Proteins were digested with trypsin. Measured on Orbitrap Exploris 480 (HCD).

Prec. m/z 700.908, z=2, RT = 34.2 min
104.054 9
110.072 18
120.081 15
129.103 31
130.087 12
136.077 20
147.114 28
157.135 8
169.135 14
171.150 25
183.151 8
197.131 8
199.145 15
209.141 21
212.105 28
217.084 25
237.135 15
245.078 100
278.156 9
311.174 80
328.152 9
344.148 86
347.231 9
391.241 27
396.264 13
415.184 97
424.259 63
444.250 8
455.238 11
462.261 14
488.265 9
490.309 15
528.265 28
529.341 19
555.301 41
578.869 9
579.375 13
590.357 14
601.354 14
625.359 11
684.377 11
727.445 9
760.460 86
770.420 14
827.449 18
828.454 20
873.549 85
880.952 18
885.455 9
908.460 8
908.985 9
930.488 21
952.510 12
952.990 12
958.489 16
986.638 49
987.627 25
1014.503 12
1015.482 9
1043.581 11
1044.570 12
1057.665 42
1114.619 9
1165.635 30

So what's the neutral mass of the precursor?
1399.801 Da, calculated as (m/z − 1.00728) × 2.

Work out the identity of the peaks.
b2	245.078
b4	415.184
y7	760.460
b3	344.148
y8	873.549
y9	986.638
y10	1057.665
y1-H2O	129.103
y1	147.114
b5	528.265
a2	217.084
y10++	529.341
y4	462.261
y5	590.357
y1-NH3	130.087
y3	347.231
y11++	578.869
y4-H2O	444.250

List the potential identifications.
DEVAIIGIKDTVK (confident)

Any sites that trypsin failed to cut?
Cleavage did not occur after K9; the total is 1.